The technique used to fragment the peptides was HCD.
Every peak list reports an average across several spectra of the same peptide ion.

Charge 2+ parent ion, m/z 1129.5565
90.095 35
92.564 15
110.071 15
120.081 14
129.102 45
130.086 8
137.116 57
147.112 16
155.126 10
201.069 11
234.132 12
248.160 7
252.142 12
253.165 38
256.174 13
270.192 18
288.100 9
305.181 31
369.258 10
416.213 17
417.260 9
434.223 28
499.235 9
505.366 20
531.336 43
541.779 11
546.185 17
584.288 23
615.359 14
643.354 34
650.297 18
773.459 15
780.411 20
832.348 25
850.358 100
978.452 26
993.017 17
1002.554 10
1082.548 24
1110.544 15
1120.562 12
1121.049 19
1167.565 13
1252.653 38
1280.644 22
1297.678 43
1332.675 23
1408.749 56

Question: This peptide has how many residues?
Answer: It has 20 residues.

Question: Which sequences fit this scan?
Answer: IRFPEHC(+57.02)GIGIKPCSEEGTK [0.99]

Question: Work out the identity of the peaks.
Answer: {"110.071": "imm(H)", "120.081": "imm(F)", "129.102": "y1-H2O", "130.086": "y1-NH3", "147.112": "y1", "201.069": "int PC", "248.160": "y2", "253.165": "b2-NH3", "270.192": "b2", "288.100": "int PCS", "305.181": "y3", "416.213": "y4-H2O", "417.260": "b3", "434.223": "y4", "546.185": "int PCSEE", "584.288": "b10^2", "615.359": "a5", "643.354": "b5", "650.297": "y6", "780.411": "b6", "832.348": "y8-H2O", "850.358": "y8", "978.452": "y9", "1082.548": "a9", "1110.544": "b9", "1121.049": "precursor-NH3^2", "1167.565": "b10", "1252.653": "a11", "1280.644": "b11", "1408.749": "b12"}